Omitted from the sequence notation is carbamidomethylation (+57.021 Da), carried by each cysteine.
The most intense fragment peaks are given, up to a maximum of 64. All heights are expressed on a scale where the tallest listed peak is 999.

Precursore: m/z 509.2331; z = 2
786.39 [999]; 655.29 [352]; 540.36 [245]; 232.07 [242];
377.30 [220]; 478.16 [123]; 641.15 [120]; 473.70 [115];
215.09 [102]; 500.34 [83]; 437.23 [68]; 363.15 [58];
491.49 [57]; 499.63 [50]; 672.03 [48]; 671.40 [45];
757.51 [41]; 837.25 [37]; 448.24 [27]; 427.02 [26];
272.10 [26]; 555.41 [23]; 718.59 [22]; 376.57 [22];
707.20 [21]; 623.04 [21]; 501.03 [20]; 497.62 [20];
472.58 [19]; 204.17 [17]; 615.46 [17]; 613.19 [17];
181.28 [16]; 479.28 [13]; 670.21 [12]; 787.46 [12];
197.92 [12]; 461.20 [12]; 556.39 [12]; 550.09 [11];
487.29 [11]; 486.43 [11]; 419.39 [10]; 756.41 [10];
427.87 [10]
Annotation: 232.07 b2, 363.15 b3, 377.30 y3, 473.70 y7²⁺, 478.16 b4, 479.28 b4 M+1, 500.34 prec-H2O²⁺, 540.36 y4, 623.04 b5-H2O, 641.15 b5, 655.29 y5, 786.39 y6, 787.46 y6 M+1, 837.25 b7
Assignment: ACMDYPVR[Label:13C(6)] (0.99)
Formula: C36[13C]6H66N12O13S2
Monoisotopic mass: 1016.4515 Da
Share of listed intensity explained: 76%
Bond coverage: 6 of 7
Protein match: Pituitary tumor-transforming gene 1 protein-interacting protein (Pttg1ip, Q8R143)
Location: 62-69
Taxon: Mus musculus
Measured neutral mass: 1016.452 Da

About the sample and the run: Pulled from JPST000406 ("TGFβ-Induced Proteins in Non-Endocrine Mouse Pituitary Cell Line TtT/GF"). Taxon: Mus musculus. Experimental condition: strain: TtT/GF; material: cultured cells; silac mix: vehicle (light) and SB431542 TGFβ receptor I inhibitor (heavy); fraction: fraction 11. The digesting enzyme was trypsin. The instrument in this experiment was LTQ Orbitrap. Fragments were measured at unit resolution, so match them within 0.5 m/z.